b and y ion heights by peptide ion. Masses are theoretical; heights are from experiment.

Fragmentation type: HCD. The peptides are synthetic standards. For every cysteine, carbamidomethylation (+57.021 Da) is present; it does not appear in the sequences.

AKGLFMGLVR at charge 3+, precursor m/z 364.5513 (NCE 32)
175.12 40 y1
200.14 5 b2
222.65 17 y4(2+)
257.16 17 b3
274.19 25 y2
288.17 2 y5(2+)
370.24 5 b4
387.27 13 y3
444.29 100 y4
517.31 8 b5
575.33 15 y5
722.40 1 y6

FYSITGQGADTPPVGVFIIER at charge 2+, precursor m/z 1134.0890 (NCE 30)
175.12 14 y1
304.16 12 y2
311.14 16 b2
398.17 25 b3
417.25 17 y3
530.33 9 y4
563.83 11 y10(2+)
612.30 5 b5
669.32 3 b6
677.40 18 y5
797.38 4 b7
833.49 18 y7
1029.61 9 y9
1126.66 100 y10
1227.71 35 y11
1342.74 22 y12
1413.77 8 y13
1470.80 39 y14
1655.88 19 y16
1756.92 15 y17

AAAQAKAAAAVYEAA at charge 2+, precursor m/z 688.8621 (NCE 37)
143.08 26 b2
161.09 34 y2
214.12 18 b3
290.13 5 y3
342.18 17 b4
377.71 14 b9(2+)
413.23 29 b10(2+)
453.20 3 y4
462.77 6 b11(2+)
541.31 16 b6
612.35 35 b7
653.34 3 y14(2+)
683.38 33 b8
754.42 46 b9
825.46 100 b10
924.53 79 b11
1087.59 7 b12

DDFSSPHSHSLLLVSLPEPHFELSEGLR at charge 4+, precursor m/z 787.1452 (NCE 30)
175.12 8 y1
231.06 14 b2
345.22 8 y3
378.13 9 b3
465.16 4 b4
474.27 1 y4
505.70 9 b9(2+)
544.28 18 y9(2+)
549.22 27 b10(2+)
561.30 6 y5
592.81 98 y10(2+)
605.76 39 b11(2+)
657.33 2 y11(2+)
662.30 51 b12(2+)
674.38 8 y6
705.85 100 y12(2+)
718.84 22 b13(2+)
762.40 17 y13(2+)
768.38 5 b14(2+)
787.43 65 y21(3+)
803.43 20 y7
805.91 33 y14(2+)
833.11 2 y22(3+)
855.45 36 y15(2+)
865.46 6 y23(3+)
894.47 2 y24(3+)
911.99 15 y16(2+)
923.48 7 y25(3+)
950.49 27 y8
968.53 4 y17(2+)
972.51 4 y26(3+)
1010.40 2 b9
1068.59 2 y19(2+)
1087.55 8 y9
1097.43 5 b10
1184.61 33 y10
1210.51 11 b11
1313.65 5 y11
1323.60 9 b12
1410.70 32 y12
1436.68 3 b13
1610.82 3 y14

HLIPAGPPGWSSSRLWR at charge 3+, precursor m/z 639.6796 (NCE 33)
175.12 8 y1
251.15 40 b2
364.23 16 b3
474.28 1 y3
589.35 1 b6
616.32 1 y10(2+)
664.85 6 y11(2+)
693.36 8 y12(2+)
728.88 5 y13(2+)
777.40 100 y14(2+)
778.92 1 b15(2+)
833.94 35 y15(2+)
890.49 7 y16(2+)
891.48 4 y7

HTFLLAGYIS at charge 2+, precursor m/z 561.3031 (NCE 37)
106.05 10 y1
110.07 24 imm. H
219.13 27 y2
239.11 27 b2
306.68 6 b5(2+)
342.20 13 b6(2+)
370.71 3 b7(2+)
386.18 21 b3
499.27 48 b4
612.35 55 b5
683.39 19 b6
740.41 100 b7
903.47 30 b8

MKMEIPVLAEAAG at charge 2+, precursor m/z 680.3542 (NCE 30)
147.08 60 y2
218.11 27 y3
260.14 16 b2
347.16 6 y4
365.68 12 b6(2+)
391.18 9 b3
415.22 12 b7(2+)
418.19 8 y5
471.76 63 b8(2+)
507.28 77 b9(2+)
520.23 28 b4
531.28 15 y6
571.80 49 b10(2+)
607.32 14 b11(2+)
633.31 100 b5
727.40 35 y8
730.36 7 b6
829.43 75 b7
840.48 6 y9
942.52 66 b8
1013.55 50 b9
1100.57 12 y11
1142.59 41 b10
1213.63 20 b11

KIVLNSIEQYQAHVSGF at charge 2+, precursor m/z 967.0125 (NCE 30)
166.09 8 y1
223.11 7 y2
242.19 15 b2
341.25 34 b3
454.34 31 b4
546.27 54 y5
568.38 13 b5
617.30 26 y6
655.41 10 b6
694.38 8 b12(2+)
745.36 19 y7
762.91 100 b13(2+)
768.50 19 b7
812.45 48 b14(2+)
855.96 32 b15(2+)
897.54 12 b8
908.43 24 y8
1165.53 39 y10
1188.66 9 b10
1278.61 12 y11
1365.64 16 y12
1387.76 24 b12
1479.69 16 y13